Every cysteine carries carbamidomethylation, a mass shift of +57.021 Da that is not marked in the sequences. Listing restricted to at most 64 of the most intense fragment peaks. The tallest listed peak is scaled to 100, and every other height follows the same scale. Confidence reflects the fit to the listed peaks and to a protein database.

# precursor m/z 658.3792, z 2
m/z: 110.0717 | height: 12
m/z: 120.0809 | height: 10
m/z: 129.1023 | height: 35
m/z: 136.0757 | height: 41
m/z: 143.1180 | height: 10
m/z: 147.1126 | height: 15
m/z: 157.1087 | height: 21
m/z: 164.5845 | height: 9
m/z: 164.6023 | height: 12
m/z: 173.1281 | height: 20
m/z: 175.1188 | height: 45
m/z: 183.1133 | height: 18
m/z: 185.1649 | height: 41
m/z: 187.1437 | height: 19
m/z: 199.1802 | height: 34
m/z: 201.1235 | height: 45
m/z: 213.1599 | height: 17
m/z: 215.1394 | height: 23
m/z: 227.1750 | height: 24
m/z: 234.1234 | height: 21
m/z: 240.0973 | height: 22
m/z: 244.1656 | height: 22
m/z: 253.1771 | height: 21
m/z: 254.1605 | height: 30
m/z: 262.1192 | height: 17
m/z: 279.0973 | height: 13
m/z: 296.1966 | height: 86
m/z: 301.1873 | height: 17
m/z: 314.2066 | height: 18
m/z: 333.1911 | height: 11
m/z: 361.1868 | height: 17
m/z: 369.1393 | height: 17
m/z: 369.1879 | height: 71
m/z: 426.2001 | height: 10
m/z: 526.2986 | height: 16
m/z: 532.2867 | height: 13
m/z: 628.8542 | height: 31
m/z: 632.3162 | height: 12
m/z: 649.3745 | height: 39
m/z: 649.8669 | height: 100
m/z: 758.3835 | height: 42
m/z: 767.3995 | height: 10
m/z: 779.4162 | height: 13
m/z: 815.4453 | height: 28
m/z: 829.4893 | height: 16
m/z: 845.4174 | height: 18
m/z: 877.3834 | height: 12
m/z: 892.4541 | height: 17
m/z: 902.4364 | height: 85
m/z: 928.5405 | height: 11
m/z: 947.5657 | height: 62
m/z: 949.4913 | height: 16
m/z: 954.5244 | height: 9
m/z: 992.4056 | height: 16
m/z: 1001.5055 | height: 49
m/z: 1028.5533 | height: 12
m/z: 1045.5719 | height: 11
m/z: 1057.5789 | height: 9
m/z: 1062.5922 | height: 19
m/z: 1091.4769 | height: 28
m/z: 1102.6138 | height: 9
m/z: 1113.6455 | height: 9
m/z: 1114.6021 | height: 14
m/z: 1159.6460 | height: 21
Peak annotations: 649.87 (p-NH3^2+) | 369.19 (b3) | 947.57 (y8) | 175.12 (y1) | 136.08 (Imm-Y) | 649.37 (p-H2O^2+) | 254.16 (b2) | 815.45 (b7) | 157.11 (y1-H2O) | 1159.65 (y10) | 1062.59 (y9) | 1028.55 (b9) | 1045.57 (y9-NH3)
Peptide call: RPDGIYIVNLR - 99%
Error: +2.3 ppm
Explained intensity: 31%
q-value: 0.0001
Protein match: Small ribosomal subunit protein uS2 (PSYICH_LOCUS10625, A0A9P0GHB9)
Taxon: Psylliodes chrysocephalus
Observed mass: 1314.744 Da
Order not fixed by the main ion series: G4-I7, V8-N9
Apparently also in the isolation window: VTIVGSPEAQWK, 2+, precursor 657.86. Ions: 147.11 (y1) | 201.12 (b2) | 314.21 (b3) | 333.19 (y2) | 532.29 (y4) | 758.38 (y6) | 845.42 (y7) | 902.44 (y8) | 1001.51 (y9)

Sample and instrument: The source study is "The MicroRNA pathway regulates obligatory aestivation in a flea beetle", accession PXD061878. Origin (species): Psylliodes chrysocephalus. Conditions of this sample: material: whole body, adult females (pool of 4). Enzymatic digestion was performed using trypsin. Tandem mass spectra were obtained on Q Exactive by means of HCD fragmentation.